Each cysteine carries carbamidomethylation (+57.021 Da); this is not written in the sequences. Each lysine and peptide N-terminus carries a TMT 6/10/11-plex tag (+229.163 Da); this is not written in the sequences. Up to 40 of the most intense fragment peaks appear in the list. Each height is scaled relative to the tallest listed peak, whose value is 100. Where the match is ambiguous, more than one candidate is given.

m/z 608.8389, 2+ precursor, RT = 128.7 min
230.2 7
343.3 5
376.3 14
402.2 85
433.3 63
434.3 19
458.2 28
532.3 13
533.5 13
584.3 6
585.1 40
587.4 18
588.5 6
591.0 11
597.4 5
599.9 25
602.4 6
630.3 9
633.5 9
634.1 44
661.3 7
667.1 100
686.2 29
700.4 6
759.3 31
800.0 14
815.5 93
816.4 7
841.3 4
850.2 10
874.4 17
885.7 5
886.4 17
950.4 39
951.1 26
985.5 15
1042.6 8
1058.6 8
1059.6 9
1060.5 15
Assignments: {"402.2": "y(4)", "630.3": "y(6) +ID", "759.3": "y(7) +E", "874.4": "y(8) +D", "343.3": "b(1) +I", "458.2": "b(2) +D", "587.4": "b(3) +E", "700.4": "b(4) +I", "815.5": "b(5) +D", "886.4": "b(6) +A", "985.5": "b(7) +V", "1042.6": "b(8) +G", "599.9": "precursor-H2O²⁺", "588.5": "b(3)+i", "816.4": "b(5)+i"}
Best hit: IDEIDAVGR
Match confidence: 99%
Next best: none close
Mods: only the fixed ones | Theoretical neutral mass: 1215.6662 Da | Precursor error: -2.4 ppm | Bonds covered: 8 of 8 | Protein: AFG3 like matrix AAA peptidase subunit 2 (Afg3l2, F1LN92) | Residues: 405-413 | Species: Rattus norvegicus | Specificity: one end was not made by the enzyme

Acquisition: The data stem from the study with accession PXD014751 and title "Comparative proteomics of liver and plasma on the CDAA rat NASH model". The sample was sourced from Rattus norvegicus. Digested with trypsin. Peptides were fragmented with CID and the spectra were recorded on Orbitrap Fusion Lumos. MS2 resolution: low (0.5 m/z tolerance).